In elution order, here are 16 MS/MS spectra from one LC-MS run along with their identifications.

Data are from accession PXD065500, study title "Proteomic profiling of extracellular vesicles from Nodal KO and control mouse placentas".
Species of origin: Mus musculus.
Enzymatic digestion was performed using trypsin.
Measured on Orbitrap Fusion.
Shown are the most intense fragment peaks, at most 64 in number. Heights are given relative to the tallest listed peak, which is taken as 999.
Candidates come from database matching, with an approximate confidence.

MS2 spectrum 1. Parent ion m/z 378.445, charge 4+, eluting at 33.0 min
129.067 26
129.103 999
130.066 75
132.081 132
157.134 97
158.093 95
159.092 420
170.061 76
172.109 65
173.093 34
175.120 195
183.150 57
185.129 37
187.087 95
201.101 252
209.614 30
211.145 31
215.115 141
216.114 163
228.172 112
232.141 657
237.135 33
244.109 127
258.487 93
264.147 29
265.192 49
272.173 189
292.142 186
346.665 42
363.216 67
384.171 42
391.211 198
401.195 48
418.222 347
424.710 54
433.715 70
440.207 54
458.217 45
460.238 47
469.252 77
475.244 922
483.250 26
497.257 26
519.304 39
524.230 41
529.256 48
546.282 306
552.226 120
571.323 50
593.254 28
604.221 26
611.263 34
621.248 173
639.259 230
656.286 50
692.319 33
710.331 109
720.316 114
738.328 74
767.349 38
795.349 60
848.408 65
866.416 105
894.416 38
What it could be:
  VKPGHVC[+58.0055]SVAGWGR, probability 90%
Peak assignments: 475.244 -> y4 | 232.141 -> y2 | 159.092 -> W immonium | 418.222 -> y3 | 546.282 -> y5 | 201.101 -> y3-NH3++ | 639.259 -> int. PGHVC[+58.0055]S | 391.211 -> int. PGHV | 175.120 -> y1 | 292.142 -> int. PGH | 216.114 -> int. GW-CO | 215.115 -> y2-NH3 | 244.109 -> int. GW | 552.226 -> int. PGHVC[+58.0055] | 228.172 -> b2 | 866.416 -> b8 | 158.093 -> y1-NH3 | 433.715 -> b8++ | 848.408 -> b8-H2O | 424.710 -> b8-H2O++ | 529.256 -> y5-NH3 | 401.195 -> y3-NH3 | 458.217 -> y4-NH3 | 519.304 -> b5 | 237.135 -> int. HV | 211.145 -> b2-NH3 | 209.614 -> y3++ | 483.250 -> b9++ | 129.067 -> int. AG

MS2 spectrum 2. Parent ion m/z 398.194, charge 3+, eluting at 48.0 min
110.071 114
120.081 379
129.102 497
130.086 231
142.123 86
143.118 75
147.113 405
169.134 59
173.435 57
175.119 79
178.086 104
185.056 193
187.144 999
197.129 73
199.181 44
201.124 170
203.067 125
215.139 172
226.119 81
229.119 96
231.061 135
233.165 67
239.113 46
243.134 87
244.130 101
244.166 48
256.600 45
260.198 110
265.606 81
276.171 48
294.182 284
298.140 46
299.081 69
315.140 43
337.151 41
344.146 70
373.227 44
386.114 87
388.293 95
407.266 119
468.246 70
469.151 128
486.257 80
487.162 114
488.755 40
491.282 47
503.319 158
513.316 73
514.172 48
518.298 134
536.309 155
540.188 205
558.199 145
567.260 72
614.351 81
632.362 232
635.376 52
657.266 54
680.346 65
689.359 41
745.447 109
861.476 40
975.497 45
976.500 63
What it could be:
  SC[+58.0055]HTAVELFK, probability 90%
Peak assignments: 129.102 -> y1-H2O | 147.113 -> y1 | 120.081 -> F immonium | 294.182 -> y2 | 130.086 -> y1-NH3 | 540.188 -> b5-H2O | 536.309 -> y4 | 558.199 -> b5 | 518.298 -> y4-H2O | 469.151 -> b4-H2O | 407.266 -> y3 | 110.071 -> H immonium | 487.162 -> b4 | 386.114 -> b3 | 657.266 -> b6 | 635.376 -> y5 | 276.171 -> y2-H2O

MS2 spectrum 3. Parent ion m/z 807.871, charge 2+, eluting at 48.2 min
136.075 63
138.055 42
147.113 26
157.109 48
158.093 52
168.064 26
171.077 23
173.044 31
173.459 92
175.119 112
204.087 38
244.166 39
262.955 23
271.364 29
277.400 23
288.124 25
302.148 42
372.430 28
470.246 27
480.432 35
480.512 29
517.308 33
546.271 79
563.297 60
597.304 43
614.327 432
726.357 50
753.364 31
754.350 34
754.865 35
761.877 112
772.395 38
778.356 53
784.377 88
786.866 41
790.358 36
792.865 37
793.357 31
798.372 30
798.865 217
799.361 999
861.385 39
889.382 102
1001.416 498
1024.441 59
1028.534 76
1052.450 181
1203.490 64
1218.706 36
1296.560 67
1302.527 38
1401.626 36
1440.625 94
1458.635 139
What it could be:
  RGVVSDNC[+58.0055]YPFSGR, probability 90%
Peak assignments: 799.361 -> precursor-NH3++ | 1001.416 -> y8 | 614.327 -> b6 | 798.865 -> precursor-H2O++ | 1052.450 -> b9 | 1458.635 -> y13 | 175.119 -> y1 | 889.382 -> b8 | 1440.625 -> b13 | 546.271 -> y5-NH3 | 1296.560 -> b11 | 1203.490 -> y10 | 136.075 -> Y immonium | 563.297 -> y5 | 1024.441 -> a9 | 158.093 -> y1-NH3 | 726.357 -> y6 | 157.109 -> y1-H2O | 597.304 -> b6-NH3 | 302.148 -> y3-NH3 | 861.385 -> a8 | 1302.527 -> y11 | 1401.626 -> y12

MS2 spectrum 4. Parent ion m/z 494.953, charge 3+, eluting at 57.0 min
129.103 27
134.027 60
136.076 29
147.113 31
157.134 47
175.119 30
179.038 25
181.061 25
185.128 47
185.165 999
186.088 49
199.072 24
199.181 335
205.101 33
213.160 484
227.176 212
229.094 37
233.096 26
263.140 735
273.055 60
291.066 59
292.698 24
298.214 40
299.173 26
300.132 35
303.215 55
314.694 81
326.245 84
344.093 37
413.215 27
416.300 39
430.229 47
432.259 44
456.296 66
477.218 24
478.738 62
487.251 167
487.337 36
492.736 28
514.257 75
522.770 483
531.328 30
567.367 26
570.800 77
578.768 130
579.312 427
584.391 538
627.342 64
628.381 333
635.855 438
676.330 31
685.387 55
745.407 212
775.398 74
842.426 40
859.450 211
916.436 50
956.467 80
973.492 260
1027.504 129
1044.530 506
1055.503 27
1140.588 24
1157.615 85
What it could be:
  LVILANNC[+58.0055]PALRK, probability 90%
Peak assignments: 185.165 -> a2 | 584.391 -> y5 | 1044.530 -> y9 | 213.160 -> b2 | 522.770 -> y9++ | 635.855 -> y11++ | 579.312 -> y10++ | 199.181 -> int. IL-CO | 973.492 -> y8 | 745.407 -> y6 | 227.176 -> int. IL | 859.450 -> y7 | 487.251 -> y8++ | 1027.504 -> y9-NH3 | 1157.615 -> y10 | 326.245 -> b3 | 956.467 -> y8-NH3 | 570.800 -> y10-NH3++ | 514.257 -> y9-NH3++ | 627.342 -> y11-NH3++ | 478.738 -> y8-NH3++ | 685.387 -> y12++ | 303.215 -> y2 | 186.088 -> int. AN | 157.134 -> int. LA-CO | 185.128 -> int. LA | 430.229 -> y7++ | 298.214 -> int. ILA | 842.426 -> y7-NH3 | 416.300 -> y3 | 229.094 -> int. NN | 487.337 -> y4 | 300.132 -> int. ANN | 147.113 -> y1 | 413.215 -> int. LANN | 129.103 -> y1-H2O | 299.173 -> int. LAN | 567.367 -> y5-NH3 | 1140.588 -> y10-NH3 | 292.698 -> y5++

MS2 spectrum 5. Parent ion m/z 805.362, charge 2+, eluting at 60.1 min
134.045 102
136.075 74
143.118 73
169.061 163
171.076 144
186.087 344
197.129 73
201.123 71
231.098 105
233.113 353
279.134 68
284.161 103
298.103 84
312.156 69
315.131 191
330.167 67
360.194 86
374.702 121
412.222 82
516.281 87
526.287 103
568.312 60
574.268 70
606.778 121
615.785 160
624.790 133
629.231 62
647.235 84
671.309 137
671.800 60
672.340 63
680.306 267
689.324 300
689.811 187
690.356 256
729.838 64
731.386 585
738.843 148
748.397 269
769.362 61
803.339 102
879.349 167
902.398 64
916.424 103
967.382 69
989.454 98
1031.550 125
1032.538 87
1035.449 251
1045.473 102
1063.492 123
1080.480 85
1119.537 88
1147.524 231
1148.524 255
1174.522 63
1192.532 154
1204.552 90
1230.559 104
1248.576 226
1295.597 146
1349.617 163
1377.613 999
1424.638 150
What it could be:
  GQEFLRPC[+58.0055]GTTEVD, probability 90%
Peak assignments: 1377.613 -> b12 | 731.386 -> b6 | 233.113 -> y2 | 186.087 -> b2 | 689.324 -> b12++ | 680.306 -> b12-H2O++ | 1148.524 -> y10 | 1035.449 -> y9 | 1147.524 -> b10 | 1248.576 -> b11 | 315.131 -> b3 | 879.349 -> y8 | 169.061 -> b2-NH3 | 1349.617 -> a12 | 615.785 -> b11-H2O++ | 1424.638 -> y12 | 738.843 -> b13++ | 1295.597 -> y11 | 624.790 -> b11++ | 231.098 -> int. TE | 1230.559 -> b11-H2O | 134.045 -> y1 | 989.454 -> b8 | 1119.537 -> a10 | 647.235 -> int. PC[+58.0055]GTTE | 298.103 -> b3-NH3 | 574.268 -> b10++ | 312.156 -> int. TEV-H2O | 330.167 -> int. TEV | 729.838 -> b13-H2O++

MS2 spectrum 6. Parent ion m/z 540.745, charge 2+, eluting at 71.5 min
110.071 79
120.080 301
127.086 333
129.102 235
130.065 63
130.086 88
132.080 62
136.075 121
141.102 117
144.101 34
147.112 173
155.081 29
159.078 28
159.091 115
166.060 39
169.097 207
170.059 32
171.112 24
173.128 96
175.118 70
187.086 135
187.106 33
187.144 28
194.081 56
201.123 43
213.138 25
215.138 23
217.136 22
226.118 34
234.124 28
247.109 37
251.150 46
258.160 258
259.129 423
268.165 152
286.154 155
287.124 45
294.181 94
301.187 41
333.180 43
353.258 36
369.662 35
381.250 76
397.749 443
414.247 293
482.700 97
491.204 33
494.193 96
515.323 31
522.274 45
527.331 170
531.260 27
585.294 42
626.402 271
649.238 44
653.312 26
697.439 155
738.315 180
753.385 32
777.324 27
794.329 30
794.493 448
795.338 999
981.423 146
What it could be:
  VWGPFC[+58.0055]GEK, probability 90%
Peak assignments: 795.338 -> y7 | 259.129 -> y2-NH3 | 127.086 -> int. GP-CO | 120.080 -> F immonium | 258.160 -> a2 | 129.102 -> y1-H2O | 738.315 -> y6 | 147.112 -> y1 | 286.154 -> b2 | 981.423 -> y8 | 159.091 -> W immonium | 482.700 -> y8-NH3++ | 494.193 -> y4 | 130.086 -> y1-NH3 | 333.180 -> y3 | 369.662 -> y6++ | 491.204 -> y8++ | 155.081 -> int. GP | 777.324 -> y7-H2O

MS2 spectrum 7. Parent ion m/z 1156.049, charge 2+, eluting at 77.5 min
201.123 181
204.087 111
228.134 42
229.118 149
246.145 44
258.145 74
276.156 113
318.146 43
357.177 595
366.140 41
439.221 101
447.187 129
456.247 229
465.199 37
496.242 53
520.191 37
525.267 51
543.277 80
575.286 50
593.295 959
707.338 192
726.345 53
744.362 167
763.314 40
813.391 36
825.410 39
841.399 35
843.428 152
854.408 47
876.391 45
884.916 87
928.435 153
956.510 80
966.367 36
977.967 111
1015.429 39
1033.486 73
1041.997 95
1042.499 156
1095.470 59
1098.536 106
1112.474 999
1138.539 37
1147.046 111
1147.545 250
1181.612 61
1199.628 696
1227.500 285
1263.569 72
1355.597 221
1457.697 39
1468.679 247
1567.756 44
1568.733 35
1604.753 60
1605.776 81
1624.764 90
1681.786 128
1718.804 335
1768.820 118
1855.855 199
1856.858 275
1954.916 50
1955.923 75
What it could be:
  DIQVSSGGVLKDPC[+58.0055]FNPGYEK, probability 90%
Peak assignments: 1112.474 -> y9 | 593.295 -> y5 | 1199.628 -> b12 | 357.177 -> b3 | 1718.804 -> b16 | 1227.500 -> y10 | 1856.858 -> y17 13C | 1147.545 -> precursor-NH3++ | 1468.679 -> y12 | 456.247 -> b4 | 1355.597 -> y11 | 1855.855 -> y17 | 707.338 -> y6 | 201.123 -> a2 | 744.362 -> b8 | 1042.499 -> y19++ 13C | 928.435 -> y17++ | 843.428 -> b9 | 229.118 -> b2 | 447.187 -> int. PGYE | 1681.786 -> y15 | 1768.820 -> y16 | 276.156 -> y2 | 977.967 -> y18++ | 1147.046 -> precursor-H2O++ | 1098.536 -> y20++ | 439.221 -> y3 | 1041.997 -> y19++ | 1624.764 -> y14 | 884.916 -> y16++ | 1605.776 -> b15 13C | 543.277 -> b5 | 956.510 -> b10 | 1955.923 -> y18 13C | 258.145 -> y2-H2O | 1033.486 -> y19-NH3++ | 1181.612 -> b12-H2O | 1604.753 -> b15 | 496.242 -> y4 | 726.345 -> b8-H2O | 525.267 -> b5-H2O | 1954.916 -> y18 | 575.286 -> y5-H2O | 854.408 -> y7 | 1567.756 -> y13 | 318.146 -> int. PGY | 228.134 -> int. QV | 825.410 -> b9-H2O | 1015.429 -> y8 | 1457.697 -> b14 | 520.191 -> int. PC[+58.0055]FN | 841.399 -> y15++

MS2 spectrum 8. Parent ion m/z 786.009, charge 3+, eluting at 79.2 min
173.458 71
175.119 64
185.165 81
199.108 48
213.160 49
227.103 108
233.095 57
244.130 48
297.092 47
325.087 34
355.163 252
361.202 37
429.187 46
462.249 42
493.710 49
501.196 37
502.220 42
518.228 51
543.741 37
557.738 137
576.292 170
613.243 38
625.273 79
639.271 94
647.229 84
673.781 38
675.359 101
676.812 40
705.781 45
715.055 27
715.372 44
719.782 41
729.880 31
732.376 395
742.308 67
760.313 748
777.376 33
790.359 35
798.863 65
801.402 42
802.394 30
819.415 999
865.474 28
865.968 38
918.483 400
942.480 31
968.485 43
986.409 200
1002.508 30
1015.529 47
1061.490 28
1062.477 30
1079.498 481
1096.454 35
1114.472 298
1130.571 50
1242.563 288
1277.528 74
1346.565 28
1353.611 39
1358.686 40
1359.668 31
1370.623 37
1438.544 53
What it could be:
  FGSHC[+58.0055]GIPEQYC[+58.0055]VSGVNTWR, probability 90%
Peak assignments: 819.415 -> y7 | 760.313 -> b7 | 1079.498 -> y9 | 918.483 -> y8 | 732.376 -> y6 | 1114.472 -> b10 | 1242.563 -> y10 | 355.163 -> int. PEQ | 986.409 -> b9 | 576.292 -> y4 | 557.738 -> b10++ | 227.103 -> int. PE | 675.359 -> y5 | 639.271 -> b11++ | 647.229 -> b6 | 1277.528 -> b11 | 742.308 -> b7-H2O | 798.863 -> y13++ | 175.119 -> y1 | 1438.544 -> b12 | 518.228 -> int. PEQY | 493.710 -> b9++ | 199.108 -> int. PE-CO | 244.130 -> int. VSG | 297.092 -> int. YC[+58.0055]-CO | 429.187 -> b4 | 801.402 -> y7-H2O | 462.249 -> y3 | 719.782 -> b12++ | 676.812 -> y11-H2O++ | 1353.611 -> y11-NH3 | 1370.623 -> y11 | 361.202 -> y2 | 1096.454 -> b10-H2O | 790.359 -> y13-NH3++ | 325.087 -> int. YC[+58.0055] | 1062.477 -> y9-NH3 | 802.394 -> y7-NH3 | 1061.490 -> y9-H2O

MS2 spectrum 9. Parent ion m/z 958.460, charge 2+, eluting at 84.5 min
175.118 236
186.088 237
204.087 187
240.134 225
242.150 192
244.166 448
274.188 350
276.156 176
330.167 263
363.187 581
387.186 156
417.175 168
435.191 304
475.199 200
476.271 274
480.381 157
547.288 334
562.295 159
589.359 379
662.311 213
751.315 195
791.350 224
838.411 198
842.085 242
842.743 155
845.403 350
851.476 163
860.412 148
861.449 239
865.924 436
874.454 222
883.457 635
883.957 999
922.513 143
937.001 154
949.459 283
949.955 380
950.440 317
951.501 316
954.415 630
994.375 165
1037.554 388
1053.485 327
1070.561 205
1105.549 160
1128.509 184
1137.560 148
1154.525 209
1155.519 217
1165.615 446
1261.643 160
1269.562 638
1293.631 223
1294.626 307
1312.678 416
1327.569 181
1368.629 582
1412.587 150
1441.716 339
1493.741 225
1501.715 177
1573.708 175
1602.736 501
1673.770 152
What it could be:
  GQKC[+58.0055]EFQDAYVLLSEK, probability 90%
Peak assignments: 363.187 -> y3 | 1602.736 -> y13 | 1165.615 -> y10 | 865.924 -> y14++ | 1312.678 -> y11 | 1037.554 -> y9 | 949.955 -> precursor-NH3++ | 589.359 -> y5 | 1441.716 -> y12 | 949.459 -> precursor-H2O++ | 476.271 -> y4 | 330.167 -> int. LSE | 186.088 -> b2 | 475.199 -> b4 | 751.315 -> b6 | 1327.569 -> b11 | 276.156 -> y2 | 851.476 -> y7 | 922.513 -> y8

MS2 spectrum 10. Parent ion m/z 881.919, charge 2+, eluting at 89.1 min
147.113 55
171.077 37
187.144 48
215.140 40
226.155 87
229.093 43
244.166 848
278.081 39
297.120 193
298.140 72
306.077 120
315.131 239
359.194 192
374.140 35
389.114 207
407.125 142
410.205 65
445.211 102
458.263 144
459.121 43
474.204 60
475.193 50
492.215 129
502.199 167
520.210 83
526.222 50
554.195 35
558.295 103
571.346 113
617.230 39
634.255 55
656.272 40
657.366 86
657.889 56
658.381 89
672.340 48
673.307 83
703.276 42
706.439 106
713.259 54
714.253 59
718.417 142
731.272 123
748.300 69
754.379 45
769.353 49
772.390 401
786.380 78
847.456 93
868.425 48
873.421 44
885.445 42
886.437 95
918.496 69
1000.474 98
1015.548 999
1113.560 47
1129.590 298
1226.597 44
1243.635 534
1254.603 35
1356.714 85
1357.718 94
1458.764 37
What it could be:
  SGC[+58.0055]TINNPAEFIVDPK, probability 90%
Peak assignments: 1015.548 -> y9 | 244.166 -> y2 | 1243.635 -> y11 | 1129.590 -> y10 | 389.114 -> b4-H2O | 359.194 -> y3 | 502.199 -> b5-H2O | 458.263 -> y4 | 718.417 -> y6 | 407.125 -> b4 | 492.215 -> a5 | 731.272 -> b7-NH3 | 306.077 -> b3 | 571.346 -> y5 | 558.295 -> int. PAEFI | 445.211 -> int. PAEF | 1357.718 -> y12 13C | 847.456 -> y7 | 226.155 -> y2-H2O | 657.366 -> int. PAEFIV | 1356.714 -> y12 | 520.210 -> b5 | 298.140 -> int. PAE | 918.496 -> y8 | 748.300 -> b7 | 147.113 -> y1 | 634.255 -> b6 | 187.144 -> int. TI-CO | 1226.597 -> y11-NH3 | 229.093 -> int. NN | 215.140 -> int. TI | 617.230 -> b6-NH3 | 278.081 -> a3

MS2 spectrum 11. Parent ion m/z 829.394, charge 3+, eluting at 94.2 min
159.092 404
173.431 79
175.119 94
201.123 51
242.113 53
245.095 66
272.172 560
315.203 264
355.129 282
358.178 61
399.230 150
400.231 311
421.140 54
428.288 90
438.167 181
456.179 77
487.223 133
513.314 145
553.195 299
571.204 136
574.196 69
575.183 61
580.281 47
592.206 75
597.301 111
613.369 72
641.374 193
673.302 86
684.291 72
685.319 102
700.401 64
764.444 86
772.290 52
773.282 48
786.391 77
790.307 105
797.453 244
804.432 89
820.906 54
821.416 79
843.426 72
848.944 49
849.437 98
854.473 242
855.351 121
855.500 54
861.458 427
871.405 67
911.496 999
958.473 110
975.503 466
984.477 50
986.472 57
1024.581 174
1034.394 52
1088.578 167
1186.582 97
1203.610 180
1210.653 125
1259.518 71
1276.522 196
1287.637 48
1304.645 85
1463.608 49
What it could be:
  C[+58.0055]SATGNPTPM[+15.9949]LEWIGGPSGQLPAK, probability 90%
Peak assignments: 911.496 -> y10 | 159.092 -> W immonium | 315.203 -> y3 | 797.453 -> y8 | 854.473 -> y9 | 1276.522 -> b12 | 1024.581 -> y11 | 399.230 -> y8++ | 487.223 -> int. PM[+15.9949]LE | 1210.653 -> y12 | 790.307 -> b8 | 685.319 -> int. PTPM[+15.9949]LE | 849.437 -> y16++ 13C | 428.288 -> y4 | 673.302 -> int. PM[+15.9949]LEW | 786.391 -> int. PM[+15.9949]LEWI | 592.206 -> b6 | 613.369 -> y6 | 574.196 -> b6-H2O | 245.095 -> int. PM[+15.9949] | 700.401 -> y7 | 575.183 -> b6-NH3 | 358.178 -> int. PM[+15.9949]L | 421.140 -> b4 | 242.113 -> int. GPS | 1034.394 -> b10 | 772.290 -> b8-H2O | 201.123 -> y2-NH3 | 848.944 -> y16++ | 773.282 -> b8-NH3

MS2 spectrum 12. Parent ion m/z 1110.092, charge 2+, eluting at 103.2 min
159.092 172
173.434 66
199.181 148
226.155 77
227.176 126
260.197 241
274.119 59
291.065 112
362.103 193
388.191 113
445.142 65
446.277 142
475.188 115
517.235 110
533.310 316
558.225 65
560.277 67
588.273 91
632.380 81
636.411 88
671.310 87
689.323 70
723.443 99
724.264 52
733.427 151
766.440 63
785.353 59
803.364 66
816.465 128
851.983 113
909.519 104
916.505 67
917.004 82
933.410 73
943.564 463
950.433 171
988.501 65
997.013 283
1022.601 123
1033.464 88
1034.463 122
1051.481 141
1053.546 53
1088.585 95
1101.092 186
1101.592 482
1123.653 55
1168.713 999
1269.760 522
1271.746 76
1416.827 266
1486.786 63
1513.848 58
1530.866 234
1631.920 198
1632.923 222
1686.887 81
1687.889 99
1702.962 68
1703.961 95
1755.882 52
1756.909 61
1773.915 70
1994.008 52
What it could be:
  LIC[+58.0055]EATNFTPKPITVSWLK, probability 90%
Peak assignments: 1168.713 -> y10 | 1269.760 -> y11 | 1101.592 -> precursor-NH3++ | 943.564 -> y8 | 533.310 -> y4 | 997.013 -> y17++ | 1416.827 -> y12 | 260.197 -> y2 | 1530.866 -> y13 | 1632.923 -> y14 13C | 1631.920 -> y14 | 362.103 -> int. C[+58.0055]EA | 1101.092 -> precursor-H2O++ | 159.092 -> W immonium | 950.433 -> b8 | 733.427 -> y6 | 199.181 -> a2 | 446.277 -> y3 | 1051.481 -> b9 | 816.465 -> y14++ | 227.176 -> b2 | 1034.463 -> b9-NH3 | 475.188 -> int. IC[+58.0055]EA | 388.191 -> b3 | 851.983 -> y15++ | 291.065 -> int. C[+58.0055]E | 517.235 -> b4 | 1687.889 -> b15 13C | 1703.961 -> y15 13C | 588.273 -> b5 | 636.411 -> int. PKPITV | 1033.464 -> b9-H2O | 671.310 -> b6-H2O | 917.004 -> y16++ 13C | 632.380 -> y5 | 1686.887 -> b15 | 226.155 -> int. PK | 933.410 -> b8-NH3 | 1773.915 -> b16 | 689.323 -> b6 | 1702.962 -> y15 | 560.277 -> a5 | 916.505 -> y16++ | 803.364 -> b7 | 988.501 -> y17-NH3++ | 274.119 -> int. SW | 785.353 -> b7-H2O | 1513.848 -> y13-NH3 | 1053.546 -> y18++

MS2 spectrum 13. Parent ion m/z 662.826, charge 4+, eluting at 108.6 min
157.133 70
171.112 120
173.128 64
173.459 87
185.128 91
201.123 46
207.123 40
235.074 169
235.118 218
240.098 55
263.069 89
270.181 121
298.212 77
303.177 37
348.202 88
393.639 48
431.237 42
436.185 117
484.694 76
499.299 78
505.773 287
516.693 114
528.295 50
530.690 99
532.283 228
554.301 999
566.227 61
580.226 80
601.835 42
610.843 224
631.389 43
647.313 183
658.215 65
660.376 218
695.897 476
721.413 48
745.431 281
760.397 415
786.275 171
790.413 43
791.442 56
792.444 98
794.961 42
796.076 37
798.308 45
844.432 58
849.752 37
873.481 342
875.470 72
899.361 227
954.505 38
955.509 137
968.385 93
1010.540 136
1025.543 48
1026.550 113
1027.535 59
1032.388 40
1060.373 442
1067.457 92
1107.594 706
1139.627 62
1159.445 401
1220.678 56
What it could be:
  TC[+58.0055]EEHQLC[+58.0055]VVAVLPHILDTGAAGR, probability 90%
Peak assignments: 554.301 -> y11++ | 1107.594 -> y11 | 695.897 -> y14++ | 1060.373 -> b8 | 760.397 -> y8 | 1159.445 -> b9 | 873.481 -> y9 | 505.773 -> y10++ | 745.431 -> y15++ | 532.283 -> y6 | 899.361 -> b7 | 610.843 -> y12++ | 660.376 -> y13++ | 235.118 -> int. PH | 647.313 -> y7 | 786.275 -> b6 | 235.074 -> a2 | 1010.540 -> y10 | 270.181 -> int. VVA | 171.112 -> int. VA | 530.690 -> b8++ | 263.069 -> b2 | 348.202 -> int. LPH | 580.226 -> b9++ | 875.470 -> y17++ | 658.215 -> b5 | 1220.678 -> y12 | 393.639 -> b6++ | 794.961 -> y16++ | 601.835 -> y12-H2O++ | 431.237 -> y5 | 1032.388 -> a8 | 207.123 -> int. PH-CO | 796.076 -> y22+++ | 849.752 -> y23+++ | 303.177 -> y3
Looks chimeric with: ALLAYAFALAGNK, 2+, precursor 661.88. Ions: 185.128 -> b2 | 298.212 -> b3 | 791.442 -> y8 | 954.505 -> y9 | 1025.543 -> y10

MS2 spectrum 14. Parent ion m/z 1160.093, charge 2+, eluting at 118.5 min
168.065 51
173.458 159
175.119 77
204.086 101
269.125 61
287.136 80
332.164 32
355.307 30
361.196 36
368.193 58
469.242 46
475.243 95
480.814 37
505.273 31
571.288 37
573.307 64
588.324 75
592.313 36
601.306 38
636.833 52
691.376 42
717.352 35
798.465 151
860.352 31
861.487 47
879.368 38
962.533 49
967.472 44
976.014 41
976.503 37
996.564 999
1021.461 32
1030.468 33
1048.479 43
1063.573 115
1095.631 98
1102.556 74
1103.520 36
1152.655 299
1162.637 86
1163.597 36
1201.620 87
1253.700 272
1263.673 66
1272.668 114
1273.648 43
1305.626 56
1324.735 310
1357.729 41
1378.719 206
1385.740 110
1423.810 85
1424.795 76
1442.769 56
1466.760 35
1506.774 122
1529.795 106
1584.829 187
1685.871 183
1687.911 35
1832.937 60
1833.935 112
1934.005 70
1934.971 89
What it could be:
  GQTVTFTC[+58.0055]VATGVPTPIINWR, probability 90%
Peak assignments: 996.564 -> y8 | 1324.735 -> y12 | 1152.655 -> y10 | 1253.700 -> y11 | 1584.829 -> y14 | 1685.871 -> y15 | 798.465 -> y6 | 1833.935 -> y16 13C | 1095.631 -> y9 | 475.243 -> y3 | 1423.810 -> y13 | 287.136 -> b3 | 175.119 -> y1 | 1424.795 -> y13 13C | 588.324 -> y4 | 1934.005 -> y17 | 269.125 -> b3-H2O | 1832.937 -> y16 | 368.193 -> b4-H2O | 1305.626 -> b13-H2O | 469.242 -> b5-H2O | 1048.479 -> b10-H2O | 879.368 -> b8-NH3 | 361.196 -> y2 | 717.352 -> b7-H2O

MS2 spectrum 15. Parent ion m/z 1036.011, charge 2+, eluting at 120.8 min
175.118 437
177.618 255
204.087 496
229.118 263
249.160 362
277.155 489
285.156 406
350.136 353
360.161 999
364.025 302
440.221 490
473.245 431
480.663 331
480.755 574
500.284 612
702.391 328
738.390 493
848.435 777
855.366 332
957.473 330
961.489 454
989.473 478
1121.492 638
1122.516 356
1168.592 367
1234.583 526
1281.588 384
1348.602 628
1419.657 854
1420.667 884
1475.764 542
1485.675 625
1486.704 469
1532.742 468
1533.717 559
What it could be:
  YLYVLANLC[+58.0055]EAPYPIDR, probability 90%
Peak assignments: 1420.667 -> y12 13C | 1419.657 -> y12 | 1121.492 -> y9 | 1348.602 -> y11 | 500.284 -> y4 | 1234.583 -> y10 | 440.221 -> b3 | 277.155 -> b2 | 1532.742 -> y13 | 175.118 -> y1 | 249.160 -> a2

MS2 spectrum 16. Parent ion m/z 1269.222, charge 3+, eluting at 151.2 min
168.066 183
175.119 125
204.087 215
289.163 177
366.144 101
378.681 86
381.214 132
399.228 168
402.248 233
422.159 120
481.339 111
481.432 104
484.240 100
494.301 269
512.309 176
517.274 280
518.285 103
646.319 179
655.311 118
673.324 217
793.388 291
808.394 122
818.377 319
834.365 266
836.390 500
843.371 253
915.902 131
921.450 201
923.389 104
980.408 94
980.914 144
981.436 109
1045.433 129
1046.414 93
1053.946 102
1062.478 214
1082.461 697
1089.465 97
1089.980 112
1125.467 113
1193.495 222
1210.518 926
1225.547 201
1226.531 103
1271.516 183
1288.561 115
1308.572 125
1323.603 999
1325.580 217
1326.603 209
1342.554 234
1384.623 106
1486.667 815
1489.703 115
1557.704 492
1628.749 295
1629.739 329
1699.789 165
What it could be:
  SPLTIC[+58.0055]YPEYTGSNTYEEAAAYIQC[+58.0055]QFEDLNR, probability 90%
Peak assignments: 1323.603 -> y10 | 1210.518 -> y9 | 1486.667 -> y11 | 1082.461 -> y8 | 836.390 -> b7 | 1557.704 -> y12 | 1629.739 -> y13 13C | 818.377 -> b7-H2O | 1628.749 -> y13 | 793.388 -> y6 | 517.274 -> y4 | 494.301 -> b5-H2O | 402.248 -> y3 | 1193.495 -> y9-NH3 | 673.324 -> b6 | 1062.478 -> b9 | 1326.603 -> b11 | 1225.547 -> b10 | 921.450 -> y7 | 646.319 -> y5 | 289.163 -> y2 | 512.309 -> b5 | 399.228 -> b4 | 1699.789 -> y14 | 381.214 -> b4-H2O | 1308.572 -> b11-H2O | 175.119 -> y1 | 808.394 -> a7 | 422.159 -> int. YEE | 655.311 -> b6-H2O | 518.285 -> y4 13C | 1226.531 -> b10 13C